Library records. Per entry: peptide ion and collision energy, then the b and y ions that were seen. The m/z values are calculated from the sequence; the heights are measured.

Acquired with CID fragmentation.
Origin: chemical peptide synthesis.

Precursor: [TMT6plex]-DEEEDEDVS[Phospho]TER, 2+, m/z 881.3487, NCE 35
304.162	0.030 (y2)
345.197	0.080 (b1)
393.655	0.010 (y6^2)
405.209	0.080 (y3)
474.240	0.160 (b2)
515.690	0.010 (y8^2)
572.208	0.110 (y4)
603.282	0.080 (b3)
644.732	0.030 (y10^2)
671.276	0.150 (y5)
709.254	0.070 (y11^2)
732.325	0.150 (b4)
786.303	0.140 (y6)
847.352	0.670 (b5)
915.346	0.060 (y7)
976.394	0.170 (b6)
1030.372	0.050 (y8)
1091.421	1.000 (b7)
1159.415	0.020 (y9)
1190.490	0.240 (b8)
1288.458	0.020 (y10)
1357.488	0.040 (b9)
1417.500	0.020 (y11)
1587.578	0.080 (b11)

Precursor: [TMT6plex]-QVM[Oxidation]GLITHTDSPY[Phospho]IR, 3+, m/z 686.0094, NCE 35
288.203	0.020 (y2)
358.229	0.060 (b1)
415.676	0.020 (y6^2)
457.297	0.070 (b2)
466.200	0.020 (y7^2)
531.233	0.090 (y3)
534.729	0.180 (y8^2)
563.318	0.190 (b8^2)
585.253	0.250 (y9^2)
604.333	0.090 (b3)
613.842	0.190 (b9^2)
628.285	0.170 (y4)
641.795	0.120 (y10^2)
661.354	0.230 (b4)
671.355	1.000 (b10^2)
698.337	0.030 (y11^2)
715.317	0.650 (y5)
726.848	0.030 (y12^2)
763.398	0.020 (b12^2)
774.438	0.150 (b5)
800.365	0.030 (y13^2)
830.344	0.220 (y6)
849.900	0.080 (y14^2)
884.913	0.030 (b13^2)
887.522	0.220 (b6)
931.392	0.310 (y7)
941.455	0.140 (b14^2)
988.570	0.220 (b7)
1068.451	0.060 (y8)
1125.629	0.040 (b8)
1169.499	0.070 (y9)

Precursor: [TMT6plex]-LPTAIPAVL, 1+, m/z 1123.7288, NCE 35
343.254	0.060 (b1)
399.260	0.040 (y4)
541.355	0.040 (b3)
612.392	0.350 (b4)
725.476	1.000 (b5)
781.482	0.120 (y8)
893.566	0.110 (b7)
992.634	0.410 (b8)

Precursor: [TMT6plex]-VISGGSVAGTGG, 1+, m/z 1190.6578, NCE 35
442.323	0.170 (b2)
529.355	0.170 (b3)
586.376	0.120 (b4)
643.398	0.210 (b5)
730.430	0.670 (b6)
749.342	0.020 (y10)
829.498	0.780 (b7)
862.427	0.040 (y11)
900.535	1.000 (b8)
957.557	0.430 (b9)
1058.604	0.660 (b10)
1115.626	0.210 (b11)

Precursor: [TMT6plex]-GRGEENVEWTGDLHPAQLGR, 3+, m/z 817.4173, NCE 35
345.224	0.071 (y3)
389.720	0.071 (y7^2)
436.725	0.036 (b6^2)
446.262	0.054 (y8^2)
473.283	0.089 (y4)
486.259	0.054 (b7^2)
500.314	0.036 (b3)
503.775	0.036 (y9^2)
544.320	0.071 (y5)
550.780	0.250 (b8^2)
582.810	0.071 (y11^2)
629.357	0.054 (b4)
641.373	0.804 (y6)
643.820	0.196 (b9^2)
675.849	0.125 (y12^2)
694.344	0.125 (b10^2)
722.855	0.071 (b11^2)
740.371	0.107 (y13^2)
758.399	0.125 (b5)
778.432	0.268 (y7)
780.368	1.000 (b12^2)
789.905	0.428 (y14^2)
836.910	0.214 (b13^2)
846.926	0.018 (y15^2)
872.442	0.036 (b6)
891.516	0.464 (y8)
905.440	0.696 (b14^2)
911.448	0.036 (y16^2)
953.966	0.054 (b15^2)
971.511	0.036 (b7)
989.484	0.089 (b16^2)
1004.480	0.036 (y18^2)
1006.543	0.018 (y9)
1053.514	0.125 (b17^2)
1063.564	0.089 (y10)
1082.530	0.018 (y19^2)
1100.553	0.089 (b8)
1138.567	0.125 (b19^2)
1164.612	0.107 (y11)
1350.691	0.054 (y12)
1387.680	0.036 (b10)
1479.734	0.125 (y13)
1559.729	0.054 (b12)
1672.813	0.054 (b13)

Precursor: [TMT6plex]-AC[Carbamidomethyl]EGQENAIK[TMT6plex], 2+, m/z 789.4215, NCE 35
301.207	0.160 (b1)
376.276	1.000 (y1)
402.245	0.010 (y5^2)
461.238	0.200 (b2)
489.360	0.460 (y2)
494.785	0.020 (y7^2)
559.306	0.050 (y8^2)
560.397	0.380 (y3)
590.281	0.710 (b3)
639.321	0.050 (y9^2)
647.302	0.180 (b4)
674.440	0.680 (y4)
775.361	0.300 (b5)
803.482	0.220 (y5)
904.403	0.580 (b6)
931.541	0.090 (y6)
988.562	0.830 (y7)
1018.446	0.340 (b7)
1089.483	0.640 (b8)
1117.605	0.200 (y8)
1202.567	0.940 (b9)
1277.636	0.340 (y9)

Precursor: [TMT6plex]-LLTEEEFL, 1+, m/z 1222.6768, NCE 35
343.254	0.040 (b1)
456.338	0.310 (b2)
557.386	0.410 (b3)
666.298	0.040 (y5)
686.429	0.430 (b4)
767.346	0.240 (y6)
815.471	0.600 (b5)
880.430	0.030 (y7)
944.514	1.000 (b6)
1091.582	0.610 (b7)

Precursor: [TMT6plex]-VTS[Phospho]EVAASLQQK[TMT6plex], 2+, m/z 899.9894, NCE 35
329.239	0.230 (b1)
376.276	0.350 (y1)
430.286	0.180 (b2)
452.277	0.010 (y6^2)
487.795	0.070 (y7^2)
504.334	0.200 (y2)
597.285	0.040 (b3)
632.393	0.320 (y3)
726.327	0.090 (b4)
745.477	0.400 (y4)
825.396	0.660 (b5)
832.509	0.980 (y5)
903.546	0.160 (y6)
967.470	0.360 (b7)
974.583	1.000 (y7)
1054.502	0.040 (b8)
1073.652	0.400 (y8)
1167.586	0.020 (b9)
1202.694	0.530 (y9)
1295.645	0.110 (b10)
1369.693	0.050 (y10)
1423.703	0.130 (b11)
1470.740	0.080 (y11)

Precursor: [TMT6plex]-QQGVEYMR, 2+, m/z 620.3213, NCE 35
175.119	0.030 (y1)
306.159	0.030 (y2)
358.229	0.280 (b1)
377.681	0.010 (y6^2)
469.223	0.710 (y3)
486.287	0.170 (b2)
543.309	0.170 (b3)
598.265	0.190 (y4)
642.377	0.260 (b4)
697.334	0.030 (y5)
754.355	0.240 (y6)
771.420	1.000 (b5)
882.414	0.280 (y7)
934.483	0.430 (b6)
1065.524	0.370 (b7)

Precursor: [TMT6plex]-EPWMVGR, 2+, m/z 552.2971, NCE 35
175.119	0.040 (y1)
232.140	0.010 (y2)
331.209	0.260 (y3)
359.213	0.450 (b1)
373.194	0.020 (y6^2)
456.266	0.020 (b2)
462.249	0.030 (y4)
642.345	0.110 (b3)
648.329	0.020 (y5)
745.381	1.000 (y6)
773.385	0.300 (b4)
872.454	0.180 (b5)
929.475	0.130 (b6)